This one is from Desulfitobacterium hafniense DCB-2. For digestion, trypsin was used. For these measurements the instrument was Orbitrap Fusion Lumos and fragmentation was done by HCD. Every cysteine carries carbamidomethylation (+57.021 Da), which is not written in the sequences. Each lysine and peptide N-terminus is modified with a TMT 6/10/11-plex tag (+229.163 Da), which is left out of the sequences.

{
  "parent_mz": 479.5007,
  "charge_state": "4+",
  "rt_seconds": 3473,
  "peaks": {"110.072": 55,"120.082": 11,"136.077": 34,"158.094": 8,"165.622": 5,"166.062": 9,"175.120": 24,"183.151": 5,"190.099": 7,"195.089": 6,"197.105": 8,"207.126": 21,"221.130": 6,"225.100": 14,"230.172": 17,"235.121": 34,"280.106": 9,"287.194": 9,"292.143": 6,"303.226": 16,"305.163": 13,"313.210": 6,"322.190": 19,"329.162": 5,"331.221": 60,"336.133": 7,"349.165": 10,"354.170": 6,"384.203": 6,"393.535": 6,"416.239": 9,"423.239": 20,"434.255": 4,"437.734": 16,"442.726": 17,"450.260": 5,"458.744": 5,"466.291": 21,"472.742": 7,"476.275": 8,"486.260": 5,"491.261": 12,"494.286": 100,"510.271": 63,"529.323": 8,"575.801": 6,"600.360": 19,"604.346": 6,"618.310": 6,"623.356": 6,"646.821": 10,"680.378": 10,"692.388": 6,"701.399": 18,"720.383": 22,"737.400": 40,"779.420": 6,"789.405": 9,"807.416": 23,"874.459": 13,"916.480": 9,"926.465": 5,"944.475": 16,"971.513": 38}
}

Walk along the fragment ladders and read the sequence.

With m/z 479.5007 and charge 4+, the precursor has a neutral mass of 1913.974 Da.

y ions read from the C-terminal end; the starting point is water plus a proton (19.018):
y1 175.120: +156.102 = R
y2 322.190: +147.070 = F
y3 423.239: +101.049 = T
y4 510.271: +87.032 = S
y5 623.356: +113.085 = L/I
y6 680.378: +57.022 = G
y7 737.400: +57.022 = G
y8 874.459: +137.059 = H
y9 971.513: +97.054 = P
What remains between the final y ion and the whole peptide (MH+)? 943.47 = residues left unassigned

The b ladder begins at 1.007 (a proton) and is read from the N-terminus:
b1 331.221: +330.214 = T with the terminal +229.16
b2 494.286: +163.065 = Y
b4 720.383: +226.097 = a gap that may be E + P (this step gives no order)
b5 807.416: +87.033 = S
b6 944.475: +137.059 = H

Partial sequence: TY{226.097}SHPHGGLSTFR. L is written for L/I.

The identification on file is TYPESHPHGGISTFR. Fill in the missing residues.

226.097 = PE (calculated 226.095)
The whole peptide comes to 1913.959 Da, against 1913.974 measured.

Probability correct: 0.99
Interpreted peaks: 494.286 b2, 510.271 y4, 331.221 b1, 110.072 imm(H), 737.400 y7, 971.513 y9, 235.121 int. HP, 136.077 imm(Y), 175.120 y1, 807.416 b5, 720.383 b4, 466.291 a2, 207.126 int. HP-CO, 423.239 y3, 322.190 y2, 230.172 whole tag, 944.475 b6, 303.226 a1, 437.734 y8^2, 225.100 int. SH, 305.163 y2-NH3, 874.459 y8, 120.082 imm(F), 646.821 b10^2, 349.165 int. PHGG, 680.378 y6, 916.480 a6, 789.405 b5-H2O, 197.105 int. SH-CO, 158.094 y1-NH3, 476.275 b2-H2O, 472.742 b6^2, 292.143 int. PHG, 692.388 a4, 195.089 int. HG, 779.420 a5, 393.535 b8^3, 623.356 y5, 618.310 b9^2, 486.260 y9^2, 926.465 b6-H2O